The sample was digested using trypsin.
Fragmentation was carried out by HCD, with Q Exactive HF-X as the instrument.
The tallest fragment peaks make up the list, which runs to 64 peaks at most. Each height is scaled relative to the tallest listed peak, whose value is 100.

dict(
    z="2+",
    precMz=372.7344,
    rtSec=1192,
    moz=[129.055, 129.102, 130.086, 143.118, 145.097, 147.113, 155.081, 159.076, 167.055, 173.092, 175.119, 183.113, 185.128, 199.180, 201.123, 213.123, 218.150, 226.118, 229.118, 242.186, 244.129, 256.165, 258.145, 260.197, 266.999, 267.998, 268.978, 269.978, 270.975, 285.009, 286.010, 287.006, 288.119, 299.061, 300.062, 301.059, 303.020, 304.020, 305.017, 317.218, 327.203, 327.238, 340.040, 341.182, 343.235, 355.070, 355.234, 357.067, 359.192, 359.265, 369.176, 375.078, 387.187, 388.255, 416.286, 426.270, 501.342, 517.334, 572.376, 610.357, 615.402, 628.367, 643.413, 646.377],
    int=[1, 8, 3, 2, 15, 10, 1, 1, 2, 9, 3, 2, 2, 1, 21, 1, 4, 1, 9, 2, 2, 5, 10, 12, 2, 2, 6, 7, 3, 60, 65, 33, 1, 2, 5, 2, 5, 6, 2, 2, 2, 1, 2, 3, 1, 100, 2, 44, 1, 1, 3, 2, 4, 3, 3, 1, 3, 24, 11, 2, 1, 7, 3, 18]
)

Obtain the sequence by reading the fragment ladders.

The precursor at m/z 372.7344 with charge 2+ has a neutral mass of 743.454 Da.

y ions, from the C-terminus, starting at water plus a proton (19.018):
y1 147.113: +128.095 = K
y2 218.150: +71.037 = A
y3 317.218: +99.068 = V
y4 388.255: +71.037 = A
y5 501.342: +113.087 = L/I
y6 572.376: +71.034 = A
y7 643.413: +71.037 = A
Difference between MH+ and the last y ion: 101.05 = T

b ladder as read from the N-terminus, with a proton (1.007) as the base:
b2 173.092: +172.085 = a mass that would fit A + T
b3 244.129: +71.037 = A

TAALAVAK is the matched peptide, and its calculated mass is 743.454 Da. The mass differences alone cannot distinguish L from I.

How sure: very strong, 99%
Fragment annotation: {"y2-NH3": 201.123, "a2": 145.097, "y6": 572.376, "y1": 147.113, "b2": 173.092, "y1-H2O": 129.102, "y2": 218.150, "y4": 388.255, "y5": 501.342, "y1-NH3": 130.086, "y7": 643.413, "y3": 317.218, "b3": 244.129, "b3-H2O": 226.118, "b2-H2O": 155.081}
Likely co-fragmented peptide: VETGVIK, 2+, precursor 373.23. Ions: b2 229.118, y2 260.197, y3 359.265, b4 387.187, y4 416.286, y5 517.334, y6 646.377